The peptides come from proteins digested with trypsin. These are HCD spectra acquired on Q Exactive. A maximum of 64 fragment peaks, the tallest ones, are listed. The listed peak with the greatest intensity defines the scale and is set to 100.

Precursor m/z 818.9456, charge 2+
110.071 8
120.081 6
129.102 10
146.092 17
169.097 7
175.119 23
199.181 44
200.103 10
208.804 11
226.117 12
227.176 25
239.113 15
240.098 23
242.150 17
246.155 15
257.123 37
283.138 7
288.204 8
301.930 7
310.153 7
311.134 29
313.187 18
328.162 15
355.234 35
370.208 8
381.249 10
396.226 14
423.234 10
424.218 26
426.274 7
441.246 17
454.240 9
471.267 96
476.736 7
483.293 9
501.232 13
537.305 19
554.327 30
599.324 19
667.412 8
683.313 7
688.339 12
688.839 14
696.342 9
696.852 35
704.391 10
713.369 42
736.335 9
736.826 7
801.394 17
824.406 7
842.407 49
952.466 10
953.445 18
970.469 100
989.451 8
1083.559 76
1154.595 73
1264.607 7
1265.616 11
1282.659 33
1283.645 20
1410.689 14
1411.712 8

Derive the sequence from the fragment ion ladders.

A neutral mass of 1635.877 Da follows from the precursor at m/z 818.9456 with charge 2+.

The y-ion series, read from the C-terminus, with a start of 19.018 (water plus a proton):
y1 175.119: +156.101 = R
y2 246.155: +71.036 = A
y4 471.267: +225.112 = perhaps P + Q (order unknown)
y5 599.324: +128.057 = Q
y6 713.369: +114.045 = N
y7 842.407: +129.038 = E
y8 970.469: +128.062 = Q
y9 1083.559: +113.090 = L/I
y10 1154.595: +71.036 = A
y11 1282.659: +128.064 = Q
From the final y ion to the whole peptide (MH+): 354.22 = a gap, not read here

We read the b series from the N-terminus, starting from a proton (1.007):
b2 227.176: +226.169 = tentatively L/I + L/I
b3 355.234: +128.058 = Q
b4 483.293: +128.059 = Q
b5 554.327: +71.034 = A
b6 667.412: +113.085 = L/I

So far the sequence reads [226.169 Da]QQALQENQ[225.112 Da]AR, with masses in place of the unread parts. Mass does not tell L from I, so L stands for either.

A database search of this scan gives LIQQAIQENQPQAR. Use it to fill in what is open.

LI accounts for the 226.169 gap (calc. 226.168).
PQ accounts for the 225.112 gap (calc. 225.111).
The whole peptide comes to 1635.869 Da, against 1635.877 measured.

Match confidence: 0.99
Assigned peaks: 175.119 is y1+ | 199.181 is a2+ | 200.103 is internal-QA | 226.117 is internal-QP | 227.176 is b2+ | 242.150 is internal-IQ | 246.155 is y2+ | 257.123 is internal-QQ | 313.187 is internal-QAI | 328.162 is internal-QQA | 355.234 is b3+ | 370.208 is internal-IQQ | 441.246 is internal-IQQA | 454.240 is y4-NH3+ | 471.267 is y4+ | 476.736 is y8-H2O++ | 483.293 is b4+ | 537.305 is b5-NH3+ | 554.327 is b5+ | 599.324 is y5+ | 667.412 is b6+ | 696.342 is y6-NH3+ | 696.852 is y12-H2O++ | 713.369 is y6+ | 824.406 is y7-H2O+ | 842.407 is y7+ | 952.466 is y8-H2O+ | 953.445 is y8-NH3+ | 970.469 is y8+ | 1083.559 is y9+ | 1154.595 is y10+ | 1265.616 is y11-NH3+ | 1282.659 is y11+ | 1410.689 is y12+